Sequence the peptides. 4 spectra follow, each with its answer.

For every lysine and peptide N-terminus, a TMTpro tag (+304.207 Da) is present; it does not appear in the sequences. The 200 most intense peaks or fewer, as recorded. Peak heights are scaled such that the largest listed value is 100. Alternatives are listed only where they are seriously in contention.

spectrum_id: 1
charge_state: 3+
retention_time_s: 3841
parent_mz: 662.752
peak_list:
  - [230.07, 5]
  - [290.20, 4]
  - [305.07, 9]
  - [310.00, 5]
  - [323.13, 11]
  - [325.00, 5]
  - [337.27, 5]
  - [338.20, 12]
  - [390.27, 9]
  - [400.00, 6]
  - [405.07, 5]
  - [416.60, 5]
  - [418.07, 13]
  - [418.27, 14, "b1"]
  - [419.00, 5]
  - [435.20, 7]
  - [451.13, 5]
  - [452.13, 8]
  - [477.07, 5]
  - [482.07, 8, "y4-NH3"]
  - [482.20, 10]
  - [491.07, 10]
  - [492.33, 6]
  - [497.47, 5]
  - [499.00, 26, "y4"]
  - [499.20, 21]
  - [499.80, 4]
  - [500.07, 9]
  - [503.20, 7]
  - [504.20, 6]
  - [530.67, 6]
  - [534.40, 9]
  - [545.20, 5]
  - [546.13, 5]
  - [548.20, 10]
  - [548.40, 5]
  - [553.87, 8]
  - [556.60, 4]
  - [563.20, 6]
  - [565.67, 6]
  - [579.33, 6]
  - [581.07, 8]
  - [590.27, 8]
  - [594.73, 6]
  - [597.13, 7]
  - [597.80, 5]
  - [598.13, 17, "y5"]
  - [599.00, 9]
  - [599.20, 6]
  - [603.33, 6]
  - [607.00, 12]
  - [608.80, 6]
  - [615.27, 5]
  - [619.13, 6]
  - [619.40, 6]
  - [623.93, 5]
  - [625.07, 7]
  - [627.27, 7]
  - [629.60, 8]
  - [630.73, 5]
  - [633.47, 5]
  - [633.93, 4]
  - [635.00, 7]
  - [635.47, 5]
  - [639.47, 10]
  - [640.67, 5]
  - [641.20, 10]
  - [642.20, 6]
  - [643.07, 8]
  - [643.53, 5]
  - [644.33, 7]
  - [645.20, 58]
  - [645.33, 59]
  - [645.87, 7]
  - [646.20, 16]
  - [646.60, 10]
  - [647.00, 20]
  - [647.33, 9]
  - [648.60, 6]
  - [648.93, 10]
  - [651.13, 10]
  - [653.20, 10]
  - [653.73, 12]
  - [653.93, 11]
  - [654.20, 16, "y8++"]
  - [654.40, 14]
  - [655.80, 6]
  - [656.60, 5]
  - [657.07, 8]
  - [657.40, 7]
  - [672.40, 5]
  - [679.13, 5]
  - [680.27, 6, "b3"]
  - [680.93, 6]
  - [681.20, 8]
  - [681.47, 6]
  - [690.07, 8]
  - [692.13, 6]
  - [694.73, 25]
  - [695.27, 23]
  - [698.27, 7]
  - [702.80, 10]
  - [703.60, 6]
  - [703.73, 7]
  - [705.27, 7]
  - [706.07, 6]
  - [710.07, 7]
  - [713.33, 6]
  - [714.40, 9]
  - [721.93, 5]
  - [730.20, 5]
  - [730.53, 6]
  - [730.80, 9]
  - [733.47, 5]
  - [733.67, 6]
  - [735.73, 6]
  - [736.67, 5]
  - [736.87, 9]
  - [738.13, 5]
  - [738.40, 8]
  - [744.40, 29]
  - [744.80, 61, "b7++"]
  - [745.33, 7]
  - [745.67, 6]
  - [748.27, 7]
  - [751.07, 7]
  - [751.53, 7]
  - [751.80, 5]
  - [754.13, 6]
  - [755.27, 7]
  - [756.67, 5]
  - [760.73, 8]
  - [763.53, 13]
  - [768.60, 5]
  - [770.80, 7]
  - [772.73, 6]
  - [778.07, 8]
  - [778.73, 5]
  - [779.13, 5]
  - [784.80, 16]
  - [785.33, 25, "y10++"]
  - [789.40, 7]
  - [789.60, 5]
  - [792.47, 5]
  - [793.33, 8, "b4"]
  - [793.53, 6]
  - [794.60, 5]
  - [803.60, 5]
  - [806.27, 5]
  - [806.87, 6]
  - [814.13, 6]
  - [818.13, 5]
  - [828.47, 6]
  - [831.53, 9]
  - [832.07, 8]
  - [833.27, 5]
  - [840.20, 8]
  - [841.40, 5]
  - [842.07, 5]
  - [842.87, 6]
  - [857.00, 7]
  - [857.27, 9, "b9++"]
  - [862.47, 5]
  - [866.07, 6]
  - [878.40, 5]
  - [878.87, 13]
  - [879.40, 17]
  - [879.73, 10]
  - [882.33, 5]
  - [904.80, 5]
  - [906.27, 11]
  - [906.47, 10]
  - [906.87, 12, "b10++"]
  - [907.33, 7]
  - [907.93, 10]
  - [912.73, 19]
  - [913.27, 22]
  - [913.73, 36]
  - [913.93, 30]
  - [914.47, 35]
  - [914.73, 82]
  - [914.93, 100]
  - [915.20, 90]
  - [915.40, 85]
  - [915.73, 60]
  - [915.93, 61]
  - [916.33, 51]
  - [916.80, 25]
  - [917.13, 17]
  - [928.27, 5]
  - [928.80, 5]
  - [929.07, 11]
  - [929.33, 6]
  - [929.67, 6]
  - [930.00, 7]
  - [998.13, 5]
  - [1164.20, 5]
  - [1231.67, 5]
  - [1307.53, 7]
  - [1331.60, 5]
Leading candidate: LYVIYKVPQVR
Chance of being right: 90%

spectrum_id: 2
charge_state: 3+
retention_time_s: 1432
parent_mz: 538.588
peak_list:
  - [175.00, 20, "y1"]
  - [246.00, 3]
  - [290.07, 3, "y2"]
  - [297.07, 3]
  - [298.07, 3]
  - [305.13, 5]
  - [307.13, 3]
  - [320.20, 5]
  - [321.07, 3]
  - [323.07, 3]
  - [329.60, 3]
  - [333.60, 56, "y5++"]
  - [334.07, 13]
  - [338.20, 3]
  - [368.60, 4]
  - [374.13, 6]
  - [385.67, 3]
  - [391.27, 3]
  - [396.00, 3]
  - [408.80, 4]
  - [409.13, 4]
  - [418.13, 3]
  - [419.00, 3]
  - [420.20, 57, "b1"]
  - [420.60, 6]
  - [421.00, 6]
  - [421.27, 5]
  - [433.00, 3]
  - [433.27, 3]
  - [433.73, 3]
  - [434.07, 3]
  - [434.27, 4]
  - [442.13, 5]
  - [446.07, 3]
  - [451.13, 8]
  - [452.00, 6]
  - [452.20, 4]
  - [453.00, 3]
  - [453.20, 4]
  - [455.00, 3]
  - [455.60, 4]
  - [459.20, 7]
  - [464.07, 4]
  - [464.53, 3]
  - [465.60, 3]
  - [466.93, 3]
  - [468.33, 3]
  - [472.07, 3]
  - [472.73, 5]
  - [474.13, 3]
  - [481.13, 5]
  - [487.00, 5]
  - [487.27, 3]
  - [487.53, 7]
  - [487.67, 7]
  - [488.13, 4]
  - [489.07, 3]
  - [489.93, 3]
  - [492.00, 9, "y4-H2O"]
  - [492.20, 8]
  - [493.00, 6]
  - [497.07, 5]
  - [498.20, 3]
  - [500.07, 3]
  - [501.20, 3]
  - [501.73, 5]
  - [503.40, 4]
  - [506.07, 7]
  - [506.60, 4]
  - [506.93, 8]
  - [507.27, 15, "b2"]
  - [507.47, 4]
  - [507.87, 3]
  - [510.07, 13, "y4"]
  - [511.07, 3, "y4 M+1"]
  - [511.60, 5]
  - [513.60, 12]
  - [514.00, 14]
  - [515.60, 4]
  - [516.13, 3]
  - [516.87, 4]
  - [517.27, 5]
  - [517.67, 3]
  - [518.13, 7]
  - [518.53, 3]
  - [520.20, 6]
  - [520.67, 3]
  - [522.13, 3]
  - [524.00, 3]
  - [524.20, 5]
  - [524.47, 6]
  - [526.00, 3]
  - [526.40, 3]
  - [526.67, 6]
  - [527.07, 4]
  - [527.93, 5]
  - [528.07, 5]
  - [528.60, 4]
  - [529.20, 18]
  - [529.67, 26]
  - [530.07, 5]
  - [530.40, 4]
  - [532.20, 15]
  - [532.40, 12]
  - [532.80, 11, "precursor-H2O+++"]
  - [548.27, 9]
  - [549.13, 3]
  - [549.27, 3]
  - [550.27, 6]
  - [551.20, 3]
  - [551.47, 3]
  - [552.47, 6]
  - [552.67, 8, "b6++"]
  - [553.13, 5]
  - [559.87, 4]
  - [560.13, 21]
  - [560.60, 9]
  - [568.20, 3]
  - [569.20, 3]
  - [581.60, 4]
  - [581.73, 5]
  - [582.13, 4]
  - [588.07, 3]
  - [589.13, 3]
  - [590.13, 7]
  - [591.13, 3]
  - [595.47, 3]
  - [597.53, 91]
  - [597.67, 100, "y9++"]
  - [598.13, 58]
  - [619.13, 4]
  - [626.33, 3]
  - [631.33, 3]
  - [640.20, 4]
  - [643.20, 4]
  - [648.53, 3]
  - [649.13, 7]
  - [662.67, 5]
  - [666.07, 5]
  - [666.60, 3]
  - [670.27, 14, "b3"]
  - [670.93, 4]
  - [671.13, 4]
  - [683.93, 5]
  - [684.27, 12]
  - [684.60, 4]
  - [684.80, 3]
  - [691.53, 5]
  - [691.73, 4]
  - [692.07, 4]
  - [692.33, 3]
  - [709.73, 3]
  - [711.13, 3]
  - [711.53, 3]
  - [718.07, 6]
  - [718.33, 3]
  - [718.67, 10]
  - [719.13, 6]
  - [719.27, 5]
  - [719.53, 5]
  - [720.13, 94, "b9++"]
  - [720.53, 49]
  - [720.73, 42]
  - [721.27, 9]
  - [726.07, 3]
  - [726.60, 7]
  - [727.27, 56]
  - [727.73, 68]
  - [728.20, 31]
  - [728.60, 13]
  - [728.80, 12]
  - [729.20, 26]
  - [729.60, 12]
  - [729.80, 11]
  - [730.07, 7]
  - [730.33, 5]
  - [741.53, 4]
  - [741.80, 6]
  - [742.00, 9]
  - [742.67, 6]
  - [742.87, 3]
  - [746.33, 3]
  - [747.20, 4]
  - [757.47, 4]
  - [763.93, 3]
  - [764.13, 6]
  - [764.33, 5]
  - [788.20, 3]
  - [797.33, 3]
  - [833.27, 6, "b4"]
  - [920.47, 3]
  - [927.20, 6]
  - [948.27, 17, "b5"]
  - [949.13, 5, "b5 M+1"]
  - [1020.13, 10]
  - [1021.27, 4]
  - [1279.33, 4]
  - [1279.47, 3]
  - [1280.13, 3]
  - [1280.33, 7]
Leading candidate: DSYYDRGYDR
Chance of being right: 99%

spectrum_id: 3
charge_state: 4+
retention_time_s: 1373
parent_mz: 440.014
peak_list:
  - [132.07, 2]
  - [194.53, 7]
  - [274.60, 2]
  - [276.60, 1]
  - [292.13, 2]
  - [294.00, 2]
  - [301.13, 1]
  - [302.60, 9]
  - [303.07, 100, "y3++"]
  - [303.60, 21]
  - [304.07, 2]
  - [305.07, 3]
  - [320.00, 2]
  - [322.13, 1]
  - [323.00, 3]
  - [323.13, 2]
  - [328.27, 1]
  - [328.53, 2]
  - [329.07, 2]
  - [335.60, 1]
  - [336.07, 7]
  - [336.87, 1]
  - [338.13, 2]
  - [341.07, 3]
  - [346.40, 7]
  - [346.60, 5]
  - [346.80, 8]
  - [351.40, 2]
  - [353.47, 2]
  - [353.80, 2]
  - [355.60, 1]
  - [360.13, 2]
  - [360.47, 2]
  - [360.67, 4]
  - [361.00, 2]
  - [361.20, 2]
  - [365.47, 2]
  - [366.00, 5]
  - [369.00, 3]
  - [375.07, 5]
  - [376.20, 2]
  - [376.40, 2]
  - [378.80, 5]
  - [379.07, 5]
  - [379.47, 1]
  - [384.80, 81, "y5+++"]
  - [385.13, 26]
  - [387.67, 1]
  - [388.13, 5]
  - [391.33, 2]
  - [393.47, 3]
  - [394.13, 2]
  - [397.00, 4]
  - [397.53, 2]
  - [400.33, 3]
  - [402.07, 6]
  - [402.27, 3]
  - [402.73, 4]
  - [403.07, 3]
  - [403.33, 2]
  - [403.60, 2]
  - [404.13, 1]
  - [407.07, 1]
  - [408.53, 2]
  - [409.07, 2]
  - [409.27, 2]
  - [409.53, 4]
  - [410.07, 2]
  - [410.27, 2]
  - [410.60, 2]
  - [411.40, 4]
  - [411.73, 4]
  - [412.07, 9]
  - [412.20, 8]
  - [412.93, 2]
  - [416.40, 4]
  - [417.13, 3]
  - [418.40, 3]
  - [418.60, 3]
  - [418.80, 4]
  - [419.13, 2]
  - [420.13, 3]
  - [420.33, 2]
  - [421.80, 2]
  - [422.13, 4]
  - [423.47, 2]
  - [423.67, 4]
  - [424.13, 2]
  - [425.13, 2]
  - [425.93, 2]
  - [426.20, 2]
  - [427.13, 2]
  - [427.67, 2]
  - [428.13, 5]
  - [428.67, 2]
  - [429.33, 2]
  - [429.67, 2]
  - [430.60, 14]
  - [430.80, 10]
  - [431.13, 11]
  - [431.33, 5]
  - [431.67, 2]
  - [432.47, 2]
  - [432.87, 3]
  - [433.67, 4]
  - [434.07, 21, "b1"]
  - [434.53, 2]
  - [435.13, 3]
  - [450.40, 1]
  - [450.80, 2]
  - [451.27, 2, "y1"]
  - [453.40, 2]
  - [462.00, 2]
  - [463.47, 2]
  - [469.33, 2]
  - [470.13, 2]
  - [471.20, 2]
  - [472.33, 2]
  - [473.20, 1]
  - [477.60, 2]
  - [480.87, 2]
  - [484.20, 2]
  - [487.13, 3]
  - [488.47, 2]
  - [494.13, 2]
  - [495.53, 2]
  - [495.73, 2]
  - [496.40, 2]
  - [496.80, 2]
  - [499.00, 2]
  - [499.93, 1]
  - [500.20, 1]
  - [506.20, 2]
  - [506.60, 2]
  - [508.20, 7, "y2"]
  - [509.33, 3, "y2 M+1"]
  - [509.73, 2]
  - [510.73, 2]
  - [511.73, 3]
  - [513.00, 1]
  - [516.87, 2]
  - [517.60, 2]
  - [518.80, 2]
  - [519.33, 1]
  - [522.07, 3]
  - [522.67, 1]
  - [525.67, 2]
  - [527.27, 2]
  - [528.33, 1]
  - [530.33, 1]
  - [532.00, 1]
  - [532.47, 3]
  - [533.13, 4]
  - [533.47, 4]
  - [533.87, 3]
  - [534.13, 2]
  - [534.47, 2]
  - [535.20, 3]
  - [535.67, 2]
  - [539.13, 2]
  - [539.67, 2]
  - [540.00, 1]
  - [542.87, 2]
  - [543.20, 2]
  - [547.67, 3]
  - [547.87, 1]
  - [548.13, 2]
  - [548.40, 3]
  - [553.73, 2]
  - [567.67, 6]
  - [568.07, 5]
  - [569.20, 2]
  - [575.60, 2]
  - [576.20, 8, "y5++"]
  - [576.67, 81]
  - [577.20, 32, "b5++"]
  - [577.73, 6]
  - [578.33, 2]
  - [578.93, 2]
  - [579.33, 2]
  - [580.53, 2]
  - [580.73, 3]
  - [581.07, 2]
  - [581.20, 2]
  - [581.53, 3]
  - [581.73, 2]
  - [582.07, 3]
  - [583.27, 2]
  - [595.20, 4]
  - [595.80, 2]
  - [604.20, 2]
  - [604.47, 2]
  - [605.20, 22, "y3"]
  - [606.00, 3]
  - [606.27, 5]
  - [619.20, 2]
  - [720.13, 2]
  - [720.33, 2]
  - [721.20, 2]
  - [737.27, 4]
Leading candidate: EDGNKPGK
Chance of being right: 98%

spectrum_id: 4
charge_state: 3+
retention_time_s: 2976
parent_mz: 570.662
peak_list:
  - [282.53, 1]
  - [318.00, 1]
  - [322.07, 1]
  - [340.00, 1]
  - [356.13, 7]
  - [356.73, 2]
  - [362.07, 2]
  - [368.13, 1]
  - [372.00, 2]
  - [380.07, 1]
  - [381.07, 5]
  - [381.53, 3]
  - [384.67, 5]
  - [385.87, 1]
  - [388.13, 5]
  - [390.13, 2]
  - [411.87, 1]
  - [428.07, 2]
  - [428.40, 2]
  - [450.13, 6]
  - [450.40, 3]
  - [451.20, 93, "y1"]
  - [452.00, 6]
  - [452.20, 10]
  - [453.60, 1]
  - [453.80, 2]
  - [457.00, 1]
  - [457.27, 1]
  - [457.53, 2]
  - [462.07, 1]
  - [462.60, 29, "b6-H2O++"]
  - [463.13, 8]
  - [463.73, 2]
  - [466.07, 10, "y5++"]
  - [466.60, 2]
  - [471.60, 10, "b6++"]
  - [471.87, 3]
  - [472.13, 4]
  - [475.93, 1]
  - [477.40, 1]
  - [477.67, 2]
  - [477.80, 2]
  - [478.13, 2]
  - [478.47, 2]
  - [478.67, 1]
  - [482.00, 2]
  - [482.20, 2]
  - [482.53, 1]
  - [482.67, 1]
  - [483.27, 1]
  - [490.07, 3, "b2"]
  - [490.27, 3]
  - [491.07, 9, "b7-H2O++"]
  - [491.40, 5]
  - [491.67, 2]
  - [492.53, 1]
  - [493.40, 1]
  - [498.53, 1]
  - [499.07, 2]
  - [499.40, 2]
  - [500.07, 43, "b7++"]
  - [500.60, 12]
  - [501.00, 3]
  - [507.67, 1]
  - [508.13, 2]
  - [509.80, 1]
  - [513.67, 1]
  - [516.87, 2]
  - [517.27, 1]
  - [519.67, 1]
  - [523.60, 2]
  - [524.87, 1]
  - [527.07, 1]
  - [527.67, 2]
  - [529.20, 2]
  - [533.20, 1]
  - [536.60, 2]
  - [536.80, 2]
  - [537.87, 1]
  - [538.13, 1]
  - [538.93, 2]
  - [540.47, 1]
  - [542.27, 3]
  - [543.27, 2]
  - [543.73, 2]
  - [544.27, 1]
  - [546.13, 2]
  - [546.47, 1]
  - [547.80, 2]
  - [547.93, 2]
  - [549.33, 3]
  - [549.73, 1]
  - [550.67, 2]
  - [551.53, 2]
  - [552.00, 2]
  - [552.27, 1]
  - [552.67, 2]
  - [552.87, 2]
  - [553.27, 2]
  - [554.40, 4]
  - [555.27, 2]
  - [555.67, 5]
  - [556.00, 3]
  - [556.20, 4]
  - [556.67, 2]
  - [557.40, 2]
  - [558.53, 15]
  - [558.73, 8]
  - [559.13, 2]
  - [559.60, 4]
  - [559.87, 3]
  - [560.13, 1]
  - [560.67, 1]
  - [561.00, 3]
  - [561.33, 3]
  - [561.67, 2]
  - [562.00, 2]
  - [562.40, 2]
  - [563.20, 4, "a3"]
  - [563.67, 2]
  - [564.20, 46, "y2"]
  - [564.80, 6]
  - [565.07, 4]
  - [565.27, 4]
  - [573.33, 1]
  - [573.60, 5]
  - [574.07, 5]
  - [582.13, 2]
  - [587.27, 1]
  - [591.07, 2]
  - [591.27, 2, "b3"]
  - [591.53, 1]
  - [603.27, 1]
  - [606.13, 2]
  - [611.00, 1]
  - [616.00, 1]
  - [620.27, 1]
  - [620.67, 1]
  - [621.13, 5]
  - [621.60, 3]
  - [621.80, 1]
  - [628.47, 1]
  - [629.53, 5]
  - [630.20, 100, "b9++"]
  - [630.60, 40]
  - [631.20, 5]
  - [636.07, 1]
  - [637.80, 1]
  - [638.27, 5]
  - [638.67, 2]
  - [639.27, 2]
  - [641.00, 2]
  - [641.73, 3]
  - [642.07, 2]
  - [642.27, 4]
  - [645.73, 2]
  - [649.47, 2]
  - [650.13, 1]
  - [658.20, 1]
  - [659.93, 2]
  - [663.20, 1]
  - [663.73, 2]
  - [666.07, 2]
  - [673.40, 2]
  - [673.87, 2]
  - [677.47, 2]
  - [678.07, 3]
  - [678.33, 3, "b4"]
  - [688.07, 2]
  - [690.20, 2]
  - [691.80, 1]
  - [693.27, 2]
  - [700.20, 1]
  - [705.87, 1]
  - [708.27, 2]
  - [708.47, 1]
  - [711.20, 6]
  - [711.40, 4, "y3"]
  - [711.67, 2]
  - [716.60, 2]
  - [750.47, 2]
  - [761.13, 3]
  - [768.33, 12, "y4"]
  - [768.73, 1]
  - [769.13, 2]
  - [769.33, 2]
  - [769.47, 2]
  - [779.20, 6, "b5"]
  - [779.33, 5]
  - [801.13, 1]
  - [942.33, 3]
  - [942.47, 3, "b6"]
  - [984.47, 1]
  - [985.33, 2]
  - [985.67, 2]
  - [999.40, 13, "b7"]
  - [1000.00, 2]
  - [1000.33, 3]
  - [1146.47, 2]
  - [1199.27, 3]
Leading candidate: GQTSTYGFLK
Chance of being right: 99%

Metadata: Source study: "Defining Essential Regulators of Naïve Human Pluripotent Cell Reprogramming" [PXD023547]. Source organism: Homo sapiens. Dual cross-linking (DSG, formaldehyde), feeder depletion, nuclear chromatin sonication, anti-PCGF3+5 immunoprecipitation, on-bead trypsin digestion, TMT 16-plex labelling (qPLEX-RIME), Orbitrap Fusion Lumos LC-MS/MS; processed in Proteome Discoverer. The sample: material: pluripotent stem cell chromatin; extract: anti-PCGF3+5 chromatin immunoprecipitation (RIME). The protein sample was treated with trypsin for digestion. Precursors were fragmented using CID; instrument: Orbitrap Fusion Lumos. Fragment masses are of low resolution, good to about 0.5 m/z.